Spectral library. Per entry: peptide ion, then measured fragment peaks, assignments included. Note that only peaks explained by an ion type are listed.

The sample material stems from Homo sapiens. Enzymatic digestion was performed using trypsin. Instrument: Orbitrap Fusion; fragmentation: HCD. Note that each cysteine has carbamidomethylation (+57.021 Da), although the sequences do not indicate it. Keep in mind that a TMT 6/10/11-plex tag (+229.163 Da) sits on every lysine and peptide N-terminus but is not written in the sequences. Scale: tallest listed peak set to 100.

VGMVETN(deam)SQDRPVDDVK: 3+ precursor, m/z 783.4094
216.097 5 internal SQ
230.169 100 intact tag
301.243 25 a1
329.238 27 b1
376.274 32 y1
386.259 16 b2
427.182 4 internal PVDD
451.265 5 y6 2+
475.342 51 y2
487.224 6 internal SQDR
517.300 28 b3
520.800 7 y7-NH3 2+
529.311 30 y7 2+
590.369 31 y3
616.368 19 b4
694.371 86 y10 2+
705.396 15 y4
717.416 5 a5
724.357 8 b11 2+
745.409 24 b5
751.887 10 y11 2+
802.413 7 y12 2+
804.466 5 y5
846.459 9 b6
879.931 14 b14 2+
901.514 39 y6
937.443 19 b15 2+
961.484 49 b7
1010.495 11 y16 2+
1048.512 5 b8
1291.602 11 b10
Reliability: firm